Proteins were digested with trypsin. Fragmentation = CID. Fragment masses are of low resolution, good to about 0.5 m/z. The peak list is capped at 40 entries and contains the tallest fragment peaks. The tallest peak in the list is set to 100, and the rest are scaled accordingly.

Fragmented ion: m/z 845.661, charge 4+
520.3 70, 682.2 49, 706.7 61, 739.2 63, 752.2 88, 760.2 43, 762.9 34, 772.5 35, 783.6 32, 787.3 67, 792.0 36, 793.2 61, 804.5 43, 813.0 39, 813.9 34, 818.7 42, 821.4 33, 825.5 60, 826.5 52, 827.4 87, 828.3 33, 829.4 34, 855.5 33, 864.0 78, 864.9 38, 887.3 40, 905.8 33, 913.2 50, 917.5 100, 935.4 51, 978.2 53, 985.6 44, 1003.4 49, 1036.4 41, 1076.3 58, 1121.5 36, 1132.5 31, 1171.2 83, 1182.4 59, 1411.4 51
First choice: IGAGGIDGYLVEYCLEGSEEWVPANKEPVER - 0.90
PTMs: none
Chemical formula: C150H227N37O50S
Theoretical neutral mass: 3378.6078 Da
Explained intensity: 25%
Bonds covered: 7 of 30
Neutral mass: 3378.615 Da
Assigned peaks:
520.3 70 ?, 682.2 49 ?, 706.7 61 ?, 739.2 63 ?, 752.2 88 ?, 760.2 43 ?, 762.9 34 b15++, 772.5 35 ?, 783.6 32 ?, 787.3 67 ?, 792.0 36 ?, 793.2 61 ?, 804.5 43 b9, 813.0 39 ?, 813.9 34 ?, 818.7 42 ?, 821.4 33 ?, 825.5 60 ?, 826.5 52 ?, 827.4 87 b16++, 828.3 33 ?, 829.4 34 ?, 855.5 33 ?, 864.0 78 y15++, 864.9 38 ?, 887.3 40 ?, 905.8 33 ?, 913.2 50 ?, 917.5 100 b10, 935.4 51 ?, 978.2 53 ?, 985.6 44 ?, 1003.4 49 ?, 1036.4 41 y18++, 1076.3 58 ?, 1121.5 36 b21++, 1132.5 31 ?, 1171.2 83 b22++, 1182.4 59 ?, 1411.4 51 ?